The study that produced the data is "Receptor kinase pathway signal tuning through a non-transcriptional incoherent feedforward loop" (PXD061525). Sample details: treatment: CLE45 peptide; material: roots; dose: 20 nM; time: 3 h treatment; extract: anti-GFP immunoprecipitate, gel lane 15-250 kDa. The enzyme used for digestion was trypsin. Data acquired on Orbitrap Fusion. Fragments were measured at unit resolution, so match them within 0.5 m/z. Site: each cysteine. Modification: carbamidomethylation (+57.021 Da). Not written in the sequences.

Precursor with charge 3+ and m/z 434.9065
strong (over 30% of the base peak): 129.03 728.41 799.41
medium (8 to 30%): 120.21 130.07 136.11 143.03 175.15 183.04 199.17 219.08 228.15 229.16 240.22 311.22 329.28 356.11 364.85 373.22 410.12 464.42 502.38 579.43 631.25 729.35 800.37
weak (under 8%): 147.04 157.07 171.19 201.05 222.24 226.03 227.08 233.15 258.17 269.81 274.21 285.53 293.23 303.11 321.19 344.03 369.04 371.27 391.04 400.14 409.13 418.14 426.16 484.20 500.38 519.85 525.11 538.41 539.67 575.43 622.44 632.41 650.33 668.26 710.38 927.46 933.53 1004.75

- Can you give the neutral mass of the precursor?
  Neutral mass: 1301.698 Da; formula: (m/z − 1.00728) × 3.

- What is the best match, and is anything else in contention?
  {"FVEKAPEEVVR": "99%"}

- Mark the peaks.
  157.07 is y1-H2O, 175.15 is y1, 219.08 is a2, 274.21 is y2, 364.85 is y6^2+, 373.22 is y3, 400.14 is y7^2+, 464.42 is y8^2+, 484.20 is y4-H2O, 502.38 is y4, 575.43 is b5, 631.25 is y5, 632.41 is y5 M+1, 710.38 is y6-H2O, 728.41 is y6, 729.35 is y6 M+1, 799.41 is y7, 800.37 is y7 M+1, 927.46 is y8

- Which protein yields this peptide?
  Valine--tRNA ligase, chloroplastic/mitochondrial 2 (EMB2247, F4KE63), residues 932 to 942; the same sequence is also encoded elsewhere (other genes: 3).

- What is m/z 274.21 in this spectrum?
  The ion y2 accounts for m/z 274.21: the last 2 residues (VR), charge 1+.

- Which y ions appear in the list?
  y1, y2, y3, y4, y5, y6, y7 and y8.

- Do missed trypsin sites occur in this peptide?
  1 skipped, after K4.